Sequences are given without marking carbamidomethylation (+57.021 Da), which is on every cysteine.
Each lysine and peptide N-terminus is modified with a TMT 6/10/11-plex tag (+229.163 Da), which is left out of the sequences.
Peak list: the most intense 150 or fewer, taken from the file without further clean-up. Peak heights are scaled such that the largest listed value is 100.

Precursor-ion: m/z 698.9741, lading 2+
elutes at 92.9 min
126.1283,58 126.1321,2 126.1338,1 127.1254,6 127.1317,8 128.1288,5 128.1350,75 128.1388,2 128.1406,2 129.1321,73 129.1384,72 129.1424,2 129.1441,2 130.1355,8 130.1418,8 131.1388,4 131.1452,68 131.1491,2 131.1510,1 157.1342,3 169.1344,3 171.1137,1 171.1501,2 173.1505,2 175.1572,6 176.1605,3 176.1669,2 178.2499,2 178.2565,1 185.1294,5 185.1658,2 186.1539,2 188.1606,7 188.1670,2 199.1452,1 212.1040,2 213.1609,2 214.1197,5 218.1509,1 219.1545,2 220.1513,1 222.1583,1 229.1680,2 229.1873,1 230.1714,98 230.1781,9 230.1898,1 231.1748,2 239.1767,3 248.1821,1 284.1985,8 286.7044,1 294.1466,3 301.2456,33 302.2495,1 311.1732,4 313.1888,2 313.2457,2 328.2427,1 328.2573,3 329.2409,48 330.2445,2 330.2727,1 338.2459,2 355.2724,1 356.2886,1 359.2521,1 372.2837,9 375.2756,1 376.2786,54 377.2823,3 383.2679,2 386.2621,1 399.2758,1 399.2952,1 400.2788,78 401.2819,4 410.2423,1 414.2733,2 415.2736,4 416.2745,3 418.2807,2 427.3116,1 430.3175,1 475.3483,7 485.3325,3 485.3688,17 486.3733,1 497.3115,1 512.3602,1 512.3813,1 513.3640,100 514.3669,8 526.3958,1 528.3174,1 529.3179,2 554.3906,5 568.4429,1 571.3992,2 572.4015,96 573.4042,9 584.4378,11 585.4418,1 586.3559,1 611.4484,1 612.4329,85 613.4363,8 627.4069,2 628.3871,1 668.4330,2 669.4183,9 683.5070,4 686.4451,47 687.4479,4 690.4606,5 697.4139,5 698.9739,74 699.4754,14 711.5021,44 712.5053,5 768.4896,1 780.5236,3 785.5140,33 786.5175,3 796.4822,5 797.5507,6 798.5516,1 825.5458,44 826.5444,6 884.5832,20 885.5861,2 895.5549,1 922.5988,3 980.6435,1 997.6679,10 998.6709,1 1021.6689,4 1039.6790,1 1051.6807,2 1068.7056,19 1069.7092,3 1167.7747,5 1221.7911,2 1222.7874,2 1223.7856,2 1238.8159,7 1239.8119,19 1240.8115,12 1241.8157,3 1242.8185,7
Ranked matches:
- VALVVNPVK, probability 0.99
Mods: only the fixed ones
Formula: C60[13C]8H119N13[15N]2O15
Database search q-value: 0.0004
From protein: Uncharacterized protein (Dhaf_3031, B8FZZ3)
Fragment assignments:
513.36	b3
230.17	intact tag
572.40	y3
612.43	b4
400.28	b2
128.14	reporter
698.97	precursor++
129.13	reporter
129.14	reporter
131.15	reporter
126.13	reporter
376.28	y1
329.24	b1
686.45	y4
825.55	b6
711.50	b5
785.51	y5
301.25	a1
884.58	y6
1068.71	y8
485.37	a3
699.48	precursor++ iso1
584.44	a4
997.67	y7
669.42	y4-NH3
573.40	y3 iso1
372.28	a2
284.20	int. ALV
514.37	b3 iso1
130.14	reporter
130.14	reporter
127.13	reporter
613.44	b4 iso1
475.35	y2
826.54	b6 iso1
797.55	a6
127.13	reporter
128.13	reporter
554.39	y3-H2O
712.51	b5 iso1
185.13	int. AL
214.12	int. VN
690.46	precursor-NH3++
401.28	b2 iso1
683.51	a5
131.14	reporter
311.17	int. VNP
687.45	y4 iso1
1021.67	b8
922.60	b7
786.52	y5 iso1
1069.71	y8 iso1
377.28	y1 iso1
157.13	int. AL-CO
128.14	reporter
383.27	int. ALVV
231.17	intact tag iso1
885.59	y6 iso1
129.14	reporter
313.19	int. VVN
185.17	int. LV-CO
128.14	reporter
213.16	int. LV
129.14	reporter
1051.68	y8-NH3
212.10	int. NP
330.24	b1 iso1
131.15	reporter
668.43	y4-H2O
126.13	reporter
171.15	int. VV-CO
768.49	y5-NH3
131.15	reporter
126.13	reporter
980.64	y7-NH3
998.67	y7 iso1
199.15	int. VV
410.24	int. VVNP
359.25	y1-NH3
585.44	a4 iso1
302.25	a1 iso1
486.37	a3 iso1
798.55	a6 iso1

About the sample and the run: The sample derives from Desulfitobacterium hafniense DCB-2. Sample details: strain: DCB-2; material: cells; extract: OFF-Gel peptide fraction; fraction: 12. Protein cleavage by trypsin. Run on Orbitrap Fusion Lumos, fragmented with HCD.